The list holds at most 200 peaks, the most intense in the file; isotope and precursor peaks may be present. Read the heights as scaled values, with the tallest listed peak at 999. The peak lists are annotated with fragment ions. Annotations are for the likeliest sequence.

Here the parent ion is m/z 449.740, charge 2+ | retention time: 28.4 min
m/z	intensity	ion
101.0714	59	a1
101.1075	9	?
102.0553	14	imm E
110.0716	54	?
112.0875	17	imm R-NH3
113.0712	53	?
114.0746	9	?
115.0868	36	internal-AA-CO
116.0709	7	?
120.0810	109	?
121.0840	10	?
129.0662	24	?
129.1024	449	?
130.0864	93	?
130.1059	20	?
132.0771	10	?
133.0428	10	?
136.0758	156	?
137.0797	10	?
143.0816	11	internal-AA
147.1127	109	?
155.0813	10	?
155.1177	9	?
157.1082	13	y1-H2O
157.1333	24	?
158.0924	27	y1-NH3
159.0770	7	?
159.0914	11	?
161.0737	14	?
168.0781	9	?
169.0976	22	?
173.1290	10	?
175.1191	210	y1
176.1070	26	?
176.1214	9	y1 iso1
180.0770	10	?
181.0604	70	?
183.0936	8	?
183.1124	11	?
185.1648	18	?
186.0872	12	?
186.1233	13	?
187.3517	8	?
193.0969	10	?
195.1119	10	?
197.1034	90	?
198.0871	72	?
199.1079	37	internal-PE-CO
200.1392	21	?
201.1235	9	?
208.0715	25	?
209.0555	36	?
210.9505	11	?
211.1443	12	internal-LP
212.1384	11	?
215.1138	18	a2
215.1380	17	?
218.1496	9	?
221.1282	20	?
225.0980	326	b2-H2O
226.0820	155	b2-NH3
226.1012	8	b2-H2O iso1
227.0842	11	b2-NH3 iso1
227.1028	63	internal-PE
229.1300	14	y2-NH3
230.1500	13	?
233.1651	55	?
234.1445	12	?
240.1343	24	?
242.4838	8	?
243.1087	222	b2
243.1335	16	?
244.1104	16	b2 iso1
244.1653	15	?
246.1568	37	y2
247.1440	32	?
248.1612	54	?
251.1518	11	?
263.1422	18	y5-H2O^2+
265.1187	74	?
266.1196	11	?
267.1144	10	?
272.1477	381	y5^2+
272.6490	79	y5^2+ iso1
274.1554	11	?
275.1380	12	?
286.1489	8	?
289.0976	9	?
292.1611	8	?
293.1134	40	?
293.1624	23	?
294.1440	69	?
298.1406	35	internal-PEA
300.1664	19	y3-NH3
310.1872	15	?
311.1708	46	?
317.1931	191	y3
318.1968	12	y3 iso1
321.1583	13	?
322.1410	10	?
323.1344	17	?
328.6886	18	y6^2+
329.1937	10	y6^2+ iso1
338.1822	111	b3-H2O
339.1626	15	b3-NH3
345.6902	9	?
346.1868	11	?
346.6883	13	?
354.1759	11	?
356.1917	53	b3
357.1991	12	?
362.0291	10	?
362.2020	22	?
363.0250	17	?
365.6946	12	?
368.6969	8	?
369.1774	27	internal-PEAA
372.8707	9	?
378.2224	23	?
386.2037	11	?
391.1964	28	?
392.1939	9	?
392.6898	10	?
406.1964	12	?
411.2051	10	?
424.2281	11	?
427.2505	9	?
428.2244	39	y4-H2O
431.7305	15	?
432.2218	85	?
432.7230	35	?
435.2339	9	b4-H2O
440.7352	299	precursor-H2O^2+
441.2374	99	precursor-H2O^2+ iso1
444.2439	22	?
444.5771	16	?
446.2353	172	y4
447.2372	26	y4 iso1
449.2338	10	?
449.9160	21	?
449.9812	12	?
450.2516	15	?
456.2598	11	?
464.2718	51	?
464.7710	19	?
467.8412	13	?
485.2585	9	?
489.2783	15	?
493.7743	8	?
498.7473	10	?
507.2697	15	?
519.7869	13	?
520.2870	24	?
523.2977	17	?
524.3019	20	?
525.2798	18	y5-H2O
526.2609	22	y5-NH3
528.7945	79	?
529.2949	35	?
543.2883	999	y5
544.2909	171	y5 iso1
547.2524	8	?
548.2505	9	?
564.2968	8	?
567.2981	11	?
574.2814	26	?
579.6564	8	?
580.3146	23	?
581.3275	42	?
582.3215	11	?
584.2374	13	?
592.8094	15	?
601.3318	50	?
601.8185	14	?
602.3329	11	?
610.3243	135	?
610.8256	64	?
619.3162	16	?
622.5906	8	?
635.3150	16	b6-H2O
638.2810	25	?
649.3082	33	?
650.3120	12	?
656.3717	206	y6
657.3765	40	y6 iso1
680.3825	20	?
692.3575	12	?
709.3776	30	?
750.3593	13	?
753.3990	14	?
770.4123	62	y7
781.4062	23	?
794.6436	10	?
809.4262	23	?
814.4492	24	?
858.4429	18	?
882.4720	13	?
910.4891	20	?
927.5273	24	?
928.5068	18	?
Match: QNLPEAAR
Certainty: 0.99
Modifications: none; Molecular formula: C37H63N13O13; Theoretical neutral mass: 897.4668 Da; Bonds covered: 7 of 7; Protein match: Midasin (Mdn1, A2ANY6); Location: 3204-3211; Taxon: Mus musculus; Order not shown by the fragments: none

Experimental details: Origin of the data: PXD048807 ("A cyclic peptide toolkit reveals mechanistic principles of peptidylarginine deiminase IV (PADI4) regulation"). This one is from Mus musculus. Recorded for this sample: strain: E14 mouse embryonic stem cells; material: cell lysate; genotype: stable expression of human PADI4; extract: cyclic peptide pull-down. The digestion used trypsin. The mass spectrometer used was Q Exactive, with HCD as the fragmentation method.